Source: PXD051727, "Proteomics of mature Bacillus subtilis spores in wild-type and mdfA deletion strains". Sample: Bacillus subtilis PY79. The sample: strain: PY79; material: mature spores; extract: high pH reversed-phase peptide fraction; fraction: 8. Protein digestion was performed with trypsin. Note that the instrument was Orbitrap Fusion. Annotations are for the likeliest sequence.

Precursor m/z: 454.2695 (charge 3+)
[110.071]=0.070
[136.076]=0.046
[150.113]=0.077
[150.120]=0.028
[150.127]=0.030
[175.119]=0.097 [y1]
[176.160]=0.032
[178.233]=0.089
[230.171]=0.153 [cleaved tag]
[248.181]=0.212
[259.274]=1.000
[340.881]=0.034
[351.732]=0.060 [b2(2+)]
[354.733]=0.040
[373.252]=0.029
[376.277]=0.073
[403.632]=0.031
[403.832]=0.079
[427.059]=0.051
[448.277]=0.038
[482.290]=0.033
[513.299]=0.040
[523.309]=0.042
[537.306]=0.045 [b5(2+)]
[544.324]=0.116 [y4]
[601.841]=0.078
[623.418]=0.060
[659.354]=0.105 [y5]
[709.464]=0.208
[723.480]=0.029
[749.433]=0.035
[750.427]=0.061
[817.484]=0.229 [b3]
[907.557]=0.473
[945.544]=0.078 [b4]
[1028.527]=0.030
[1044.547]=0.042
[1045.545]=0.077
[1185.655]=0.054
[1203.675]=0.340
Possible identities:
- [TMT6plex]-K[TMT6plex]N[Deamidated]DQQIR - secure
Formula: C52[13C]8H103N15[15N]2O18
Calculated monoisotopic mass: 1359.7876 Da
Share of listed intensity explained: 20%
Backbone bonds with an ion: 5 of 6
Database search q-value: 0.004
Protein match: Large ribosomal subunit protein uL1 (rplA, Q06797)
Location: 54-60
Neutral mass: 1359.787 Da
Order not shown by the fragments: K1-N2